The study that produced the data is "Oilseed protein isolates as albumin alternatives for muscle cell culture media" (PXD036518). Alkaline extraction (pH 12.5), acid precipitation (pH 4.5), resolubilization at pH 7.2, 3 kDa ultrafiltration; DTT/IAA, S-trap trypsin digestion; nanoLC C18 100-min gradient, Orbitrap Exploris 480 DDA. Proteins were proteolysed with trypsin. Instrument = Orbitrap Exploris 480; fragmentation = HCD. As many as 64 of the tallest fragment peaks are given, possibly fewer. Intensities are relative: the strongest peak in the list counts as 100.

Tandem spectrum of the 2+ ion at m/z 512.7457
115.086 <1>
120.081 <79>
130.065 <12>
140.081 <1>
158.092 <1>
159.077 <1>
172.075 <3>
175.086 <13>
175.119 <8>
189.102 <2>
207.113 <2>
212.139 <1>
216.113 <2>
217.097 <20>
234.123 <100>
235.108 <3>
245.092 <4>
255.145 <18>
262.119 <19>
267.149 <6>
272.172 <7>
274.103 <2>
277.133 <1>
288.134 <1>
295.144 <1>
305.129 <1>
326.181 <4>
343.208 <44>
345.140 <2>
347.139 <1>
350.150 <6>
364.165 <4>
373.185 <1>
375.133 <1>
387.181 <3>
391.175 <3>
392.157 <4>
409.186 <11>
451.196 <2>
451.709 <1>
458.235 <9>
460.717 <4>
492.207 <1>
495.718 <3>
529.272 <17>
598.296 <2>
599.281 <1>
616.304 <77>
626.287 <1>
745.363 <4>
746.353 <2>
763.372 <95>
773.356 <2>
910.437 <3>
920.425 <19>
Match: NFFSADAPR
Conf.: 0.99
Calculated monoisotopic mass: 1023.4774 Da
Intensity explained: 86%
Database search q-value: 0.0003
Precursor neutral mass: 1023.477 Da
Stretches of unproven order: none
Interpreted peaks:
  120.081 immonium F
  158.092 y1-NH3
  159.077 internal SA
  175.119 y1
  207.113 internal FS-CO
  217.097 internal FS-H2O
  234.123 a2
  235.108 internal FS
  245.092 b2-NH3
  255.145 y2-NH3
  262.119 b2
  267.149 internal FF-CO
  272.172 y2
  274.103 internal SAD
  295.144 internal FF
  326.181 y3-NH3
  343.208 y3
  345.140 internal SADA
  373.185 y7-H2O 2+
  391.175 b3-H2O
  392.157 b3-NH3
  409.186 b3
  458.235 y4
  529.272 y5
  598.296 y6-H2O
  599.281 y6-NH3
  616.304 y6
  745.363 y7-H2O
  746.353 y7-NH3
  763.372 y7
  910.437 y8